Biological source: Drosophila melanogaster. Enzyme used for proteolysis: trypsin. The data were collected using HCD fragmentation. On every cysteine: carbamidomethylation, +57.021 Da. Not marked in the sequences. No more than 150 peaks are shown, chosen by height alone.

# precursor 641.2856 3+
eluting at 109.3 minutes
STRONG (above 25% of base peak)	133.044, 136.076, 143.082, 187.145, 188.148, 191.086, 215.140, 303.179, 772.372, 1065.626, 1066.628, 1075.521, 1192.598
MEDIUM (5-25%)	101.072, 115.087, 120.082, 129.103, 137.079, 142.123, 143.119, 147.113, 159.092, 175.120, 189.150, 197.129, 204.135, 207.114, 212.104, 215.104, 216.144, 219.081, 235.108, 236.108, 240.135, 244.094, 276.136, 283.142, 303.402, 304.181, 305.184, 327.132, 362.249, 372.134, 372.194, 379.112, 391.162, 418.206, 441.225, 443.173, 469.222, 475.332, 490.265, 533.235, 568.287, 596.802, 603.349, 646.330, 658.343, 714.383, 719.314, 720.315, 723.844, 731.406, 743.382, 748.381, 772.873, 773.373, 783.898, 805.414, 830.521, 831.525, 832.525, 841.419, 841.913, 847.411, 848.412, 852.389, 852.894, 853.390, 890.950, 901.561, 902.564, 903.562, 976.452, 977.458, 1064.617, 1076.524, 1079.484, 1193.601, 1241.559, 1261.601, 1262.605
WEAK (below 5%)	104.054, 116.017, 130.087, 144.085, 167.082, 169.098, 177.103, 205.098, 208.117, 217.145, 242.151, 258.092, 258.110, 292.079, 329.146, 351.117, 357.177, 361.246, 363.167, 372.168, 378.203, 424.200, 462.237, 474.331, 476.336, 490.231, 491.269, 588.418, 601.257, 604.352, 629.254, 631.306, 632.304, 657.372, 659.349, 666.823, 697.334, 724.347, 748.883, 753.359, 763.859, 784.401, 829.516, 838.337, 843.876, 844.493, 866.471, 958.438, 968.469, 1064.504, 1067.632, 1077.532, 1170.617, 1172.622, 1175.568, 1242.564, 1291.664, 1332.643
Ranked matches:
1. SMCPNAWVEKWDDQR	99%
Modifications: only the fixed ones
Elemental formula: C82H120N24O26S2
Matched intensity: 36%
Residues whose order the peaks leave open: S1-M2
Fragment ions:
101.072  Q immonium
104.054  M immonium
133.044  C(cam) immonium
159.092  W immonium
175.120  y1
191.086  a2
219.081  b2
283.142  internal-PNA
303.179  y2
304.181  y2+i
351.117  a3
372.134  internal-CPN
372.168  internal-NAW
379.112  b3
418.206  y3
443.173  internal-CPNA
469.222  internal-PNAW
533.235  y4
568.287  internal-PNAWV
631.306  y9(2+)
666.823  y10(2+)
697.334  internal-PNAWVE
719.314  y5
720.315  y5+i
723.844  y11(2+)
724.347  y11(2+)+i
763.859  y12-17(2+)
772.372  y12(2+)
772.873  y12(2+)+i
773.373  y12(2+)+2i
843.876  y13-17(2+)
847.411  y6
848.412  y6+i
852.389  y13(2+)
852.894  y13(2+)+i
853.390  y13(2+)+2i
958.438  y7-18
976.452  y7
977.458  y7+i
1075.521  y8
1076.524  y8+i
1077.532  y8+2i
1261.601  y9
1262.605  y9+i
1332.643  y10